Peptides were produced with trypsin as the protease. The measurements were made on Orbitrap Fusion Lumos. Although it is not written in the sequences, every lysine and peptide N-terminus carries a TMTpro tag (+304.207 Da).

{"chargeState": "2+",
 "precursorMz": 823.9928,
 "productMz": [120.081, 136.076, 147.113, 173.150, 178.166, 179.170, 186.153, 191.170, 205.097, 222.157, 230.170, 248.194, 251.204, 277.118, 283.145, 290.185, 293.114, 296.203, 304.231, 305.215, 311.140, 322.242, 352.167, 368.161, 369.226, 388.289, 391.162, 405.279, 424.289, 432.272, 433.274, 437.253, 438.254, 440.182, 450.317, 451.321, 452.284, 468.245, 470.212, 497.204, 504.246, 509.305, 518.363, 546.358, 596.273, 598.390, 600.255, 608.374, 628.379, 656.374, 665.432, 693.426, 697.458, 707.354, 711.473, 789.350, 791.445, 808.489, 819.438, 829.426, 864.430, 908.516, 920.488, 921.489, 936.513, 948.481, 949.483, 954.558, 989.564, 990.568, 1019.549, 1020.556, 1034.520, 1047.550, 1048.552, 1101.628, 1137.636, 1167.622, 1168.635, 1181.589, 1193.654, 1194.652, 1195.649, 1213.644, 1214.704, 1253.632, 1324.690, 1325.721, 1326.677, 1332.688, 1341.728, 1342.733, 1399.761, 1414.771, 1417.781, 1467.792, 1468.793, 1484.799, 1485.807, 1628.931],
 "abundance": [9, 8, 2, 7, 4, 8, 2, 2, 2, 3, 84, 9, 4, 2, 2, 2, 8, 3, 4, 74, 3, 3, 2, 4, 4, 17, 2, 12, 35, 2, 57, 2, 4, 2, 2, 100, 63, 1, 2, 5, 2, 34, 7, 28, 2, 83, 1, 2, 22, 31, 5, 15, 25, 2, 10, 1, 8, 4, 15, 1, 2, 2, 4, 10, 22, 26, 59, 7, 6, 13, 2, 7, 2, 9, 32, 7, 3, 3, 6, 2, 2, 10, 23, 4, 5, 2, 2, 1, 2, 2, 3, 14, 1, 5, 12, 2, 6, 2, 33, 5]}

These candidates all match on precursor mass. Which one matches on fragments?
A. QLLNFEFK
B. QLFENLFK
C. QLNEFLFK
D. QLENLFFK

The answer is B, QLFENLFK.

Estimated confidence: probable
Peaks accounted for:
451.321 → y1
598.390 → y2
305.215 → intact tag
433.274 → b1
546.358 → b2
936.513 → b5
693.426 → b3
405.279 → a1
711.473 → y3
120.081 → Imm-F
1101.628 → y6
518.363 → a2
954.558 → y5
665.432 → a3
1214.704 → y7
808.489 → y4-NH3
504.246 → internal LFEN
908.516 → a5
391.162 → internal FEN